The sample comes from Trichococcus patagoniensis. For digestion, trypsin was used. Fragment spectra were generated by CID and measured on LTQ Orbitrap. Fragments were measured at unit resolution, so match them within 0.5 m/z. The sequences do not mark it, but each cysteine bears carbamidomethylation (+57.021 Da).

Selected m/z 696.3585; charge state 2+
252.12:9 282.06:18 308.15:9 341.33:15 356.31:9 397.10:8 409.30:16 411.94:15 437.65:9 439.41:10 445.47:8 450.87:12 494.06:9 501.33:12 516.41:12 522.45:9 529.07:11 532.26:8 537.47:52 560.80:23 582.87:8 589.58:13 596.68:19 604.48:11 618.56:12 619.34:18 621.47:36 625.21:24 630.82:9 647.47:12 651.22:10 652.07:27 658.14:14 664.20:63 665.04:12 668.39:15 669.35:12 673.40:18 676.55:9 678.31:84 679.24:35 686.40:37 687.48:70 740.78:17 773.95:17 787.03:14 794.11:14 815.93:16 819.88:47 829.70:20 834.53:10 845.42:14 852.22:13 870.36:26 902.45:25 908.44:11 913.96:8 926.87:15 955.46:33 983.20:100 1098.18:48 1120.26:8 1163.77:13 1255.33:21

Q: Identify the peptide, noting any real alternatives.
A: SLAHLNSFLDKM(+15.99), 0.99

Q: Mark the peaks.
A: {"a(5)": 494.06, "y(9) 2+": 560.80, "y(5)-NH3": 652.07, "prec-H2O 2+": 687.48, "b(8)-H2O or y(7)-H2O": 852.22, "b(8) or y(7)": 870.36, "y(8)": 983.20, "b(10)": 1098.18, "y(9)": 1120.26}